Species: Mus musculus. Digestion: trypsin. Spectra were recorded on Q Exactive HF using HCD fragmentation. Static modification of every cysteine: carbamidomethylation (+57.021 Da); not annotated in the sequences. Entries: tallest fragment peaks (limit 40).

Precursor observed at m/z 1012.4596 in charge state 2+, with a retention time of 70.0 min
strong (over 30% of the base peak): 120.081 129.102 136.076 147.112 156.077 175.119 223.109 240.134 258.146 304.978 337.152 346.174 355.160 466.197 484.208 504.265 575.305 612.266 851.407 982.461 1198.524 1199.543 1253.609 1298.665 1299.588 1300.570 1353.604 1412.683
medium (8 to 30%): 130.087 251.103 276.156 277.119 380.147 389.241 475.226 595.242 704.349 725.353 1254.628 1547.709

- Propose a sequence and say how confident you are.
  [Gln->pyro-Glu]-QKDEQLTSEMFEADLEK (confidence 99%)

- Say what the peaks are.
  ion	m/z
imm F	120.081
y1-18	129.102
y1-17	130.087
y1	147.112
b2-17	223.109
b2	240.134
y2-18	258.146
y2	276.156
FE internal	277.119
b3-18	337.152
b3	355.160
y3	389.241
b4-18	466.197
b4	484.208
y4	504.265
y5	575.305
b5-17	595.242
b5	612.266
y6	704.349
b6	725.353
y7	851.407
y8	982.461
y10	1198.524
y11	1299.588
y12	1412.683

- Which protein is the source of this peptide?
  G kinase-anchoring protein 1 (Gkap1, Q9JMB0), residues 116 to 132.

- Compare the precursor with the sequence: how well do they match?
  Using the theoretical m/z of 1012.4619, one obtains an error of -2.2 ppm.

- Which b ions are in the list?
  b2, b3, b4, b5 and b6.